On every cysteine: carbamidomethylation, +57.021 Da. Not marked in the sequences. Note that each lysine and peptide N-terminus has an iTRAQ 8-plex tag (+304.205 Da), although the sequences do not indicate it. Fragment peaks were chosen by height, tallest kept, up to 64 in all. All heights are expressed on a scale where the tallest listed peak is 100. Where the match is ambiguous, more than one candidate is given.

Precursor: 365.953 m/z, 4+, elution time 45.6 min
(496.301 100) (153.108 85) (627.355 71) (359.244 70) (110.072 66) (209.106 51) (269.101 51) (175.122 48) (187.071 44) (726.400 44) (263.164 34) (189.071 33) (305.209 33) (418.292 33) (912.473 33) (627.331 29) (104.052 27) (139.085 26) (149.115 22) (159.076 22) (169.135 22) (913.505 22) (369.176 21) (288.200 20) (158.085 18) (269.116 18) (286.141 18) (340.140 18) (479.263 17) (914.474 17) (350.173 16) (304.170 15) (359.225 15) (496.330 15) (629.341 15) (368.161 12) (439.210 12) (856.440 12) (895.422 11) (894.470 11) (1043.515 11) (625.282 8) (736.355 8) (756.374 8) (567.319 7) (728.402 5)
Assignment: IMGEVMHALR, 99%
PTMs: only the fixed ones
Molecular formula: C56[13C]7H109N18[15N]O16S2
Calculated mass: 1459.7946 Da
Bonds covered: 8 of 9
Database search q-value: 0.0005
Taxon: Felis catus
Neutral mass: 1459.783 Da
Residues the ladder does not order: G3-E4
Annotated peaks: {"imm(M)": 104.052, "imm(H)": 110.072, "y(1)": 175.122, "internal-GEV": 286.141, "y(2)": 288.200, "y(3)": 359.244, "b(1)": 418.292, "internal-VMHA": 439.210, "y(4)-NH3": 479.263, "y(4)": 496.301, "y(5)": 627.331, "y(6)": 726.400, "y(8)-H2O": 894.470, "y(8)": 912.473, "y(9)": 1043.515}

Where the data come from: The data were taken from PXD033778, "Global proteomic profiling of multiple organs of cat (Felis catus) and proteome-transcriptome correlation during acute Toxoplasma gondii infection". The origin of the sample is Felis catus. Sample conditions: time: 7 days post-infection. Protein cleavage by trypsin. Instrument for these spectra: TripleTOF 5600.